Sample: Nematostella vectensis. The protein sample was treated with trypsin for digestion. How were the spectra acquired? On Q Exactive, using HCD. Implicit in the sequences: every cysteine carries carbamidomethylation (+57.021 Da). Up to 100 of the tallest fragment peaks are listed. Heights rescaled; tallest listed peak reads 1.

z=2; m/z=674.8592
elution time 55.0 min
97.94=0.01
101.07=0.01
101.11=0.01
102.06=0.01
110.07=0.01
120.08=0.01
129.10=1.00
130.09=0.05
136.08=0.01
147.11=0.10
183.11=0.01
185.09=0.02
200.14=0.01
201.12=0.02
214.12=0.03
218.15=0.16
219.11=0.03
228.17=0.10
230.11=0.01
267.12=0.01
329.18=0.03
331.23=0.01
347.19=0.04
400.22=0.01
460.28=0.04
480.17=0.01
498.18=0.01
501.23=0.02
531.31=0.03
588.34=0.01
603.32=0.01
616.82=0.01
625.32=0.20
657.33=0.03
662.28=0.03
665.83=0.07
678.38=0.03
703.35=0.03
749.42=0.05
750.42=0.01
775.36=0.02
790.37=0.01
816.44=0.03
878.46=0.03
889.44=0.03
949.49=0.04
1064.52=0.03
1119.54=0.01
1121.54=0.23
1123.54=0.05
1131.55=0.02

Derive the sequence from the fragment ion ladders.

Given a precursor m/z of 674.8592 and a charge of 2+, the neutral mass equals 1347.704 Da.

For the y series, read from the C-terminus and start from water plus a proton (19.018):
y1 147.11: +128.09 = K
y2 218.15: +71.04 = A
y3 347.19: +129.04 = E
y4 460.28: +113.09 = L/I
y5 531.31: +71.03 = A
y6 678.38: +147.07 = F
y7 749.42: +71.04 = A
y8 878.46: +129.04 = E
y9 949.49: +71.03 = A
y10 1064.52: +115.03 = D
y11 1121.54: +57.02 = G
From the final y ion to the full peptide (MH+): 227.17 = maybe K + V; order not shown

b series (read from the N-terminus; start 1.007, a proton):
b2 228.17: +227.16 = maybe K + V; order not shown
b4 400.22: +172.05 = maybe D + G; order not shown
b? 889.44: +489.22 = an unassigned stretch
b? 1131.55: +242.11 = maybe E + L/I, or N + Q; order not shown
From: last b ion; to: whole peptide (MH+ - H2O); difference: 199.15 = maybe A + K; order not shown

These singly charged ions give only part of the sequence: {227.16}GDAEAFALEAK. L is written for L/I.

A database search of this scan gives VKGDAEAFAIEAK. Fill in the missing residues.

Gap 227.16 -> VK (227.163)
The whole peptide comes to 1347.703 Da, against 1347.704 measured.

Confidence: 99%
Marked peaks: 101.11: Imm-K, 102.06: Imm-E, 120.08: Imm-F, 129.10: y1-H2O, 130.09: y1-NH3, 147.11: y1, 200.14: y2-H2O, 201.12: y2-NH3, 218.15: y2, 219.11: int. AF, 228.17: b2, 329.18: y3-H2O, 347.19: y3, 400.22: b4, 460.28: y4, 531.31: y5, 616.82: y12-NH3++, 625.32: y12++, 678.38: y6, 749.42: y7, 878.46: y8, 889.44: b9, 949.49: y9, 1064.52: y10, 1121.54: y11, 1131.55: b11